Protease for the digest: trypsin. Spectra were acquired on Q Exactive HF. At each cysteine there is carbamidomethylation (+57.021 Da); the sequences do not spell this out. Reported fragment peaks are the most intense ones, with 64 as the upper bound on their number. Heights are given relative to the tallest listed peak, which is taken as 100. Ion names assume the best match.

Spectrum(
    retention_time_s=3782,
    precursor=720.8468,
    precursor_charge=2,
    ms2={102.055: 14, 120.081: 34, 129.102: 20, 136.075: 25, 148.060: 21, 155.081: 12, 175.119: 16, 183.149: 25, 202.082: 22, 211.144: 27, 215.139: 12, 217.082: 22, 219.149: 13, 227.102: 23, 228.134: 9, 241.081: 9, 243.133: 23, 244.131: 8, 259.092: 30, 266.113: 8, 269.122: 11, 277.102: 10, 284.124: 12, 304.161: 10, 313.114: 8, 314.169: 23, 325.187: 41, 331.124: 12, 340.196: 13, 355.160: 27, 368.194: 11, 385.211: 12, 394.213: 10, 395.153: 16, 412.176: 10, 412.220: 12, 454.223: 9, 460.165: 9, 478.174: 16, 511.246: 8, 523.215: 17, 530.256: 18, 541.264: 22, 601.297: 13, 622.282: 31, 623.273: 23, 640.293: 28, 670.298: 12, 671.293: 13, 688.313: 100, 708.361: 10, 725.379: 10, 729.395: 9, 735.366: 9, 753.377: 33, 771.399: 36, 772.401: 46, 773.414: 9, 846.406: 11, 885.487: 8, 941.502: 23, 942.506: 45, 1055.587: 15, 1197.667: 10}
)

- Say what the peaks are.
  {"y1 +E": 148.060, "y2 +E": 277.102, "y4 +NS": 478.174, "y6 +PI": 688.313, "b3 +EGP": 284.124, "b6 +EQV": 640.293, "b7 +I": 753.377, "y2-18": 259.092, "y4-18": 460.165, "y6-18": 670.298, "y6-17": 671.293, "b3-18": 266.113, "b4-18": 395.153, "b5-18": 523.215, "b6-18": 622.282, "b7-18": 735.366, "a1": 102.055, "a7": 725.379, "int. NSE-18": 313.114, "int. PIN": 325.187, "int. NSE": 331.124, "int. PEQ": 355.160, "int. PINS": 412.220, "int. PINSE": 541.264}

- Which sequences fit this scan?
  EGPEQVIPINSEE - secure, 99%

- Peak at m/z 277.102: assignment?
  m/z 277.102 is labelled y2, which refers to the last 2 residues (EE), charge 1+.

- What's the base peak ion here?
  The ion observed at m/z 688.313 is y6. It represents the last 6 residues (PINSEE), charge 1+.

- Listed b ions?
  b3, b6 and b7.

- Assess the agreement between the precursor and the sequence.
  We calculate m/z 720.8463, so the error is +0.7 ppm.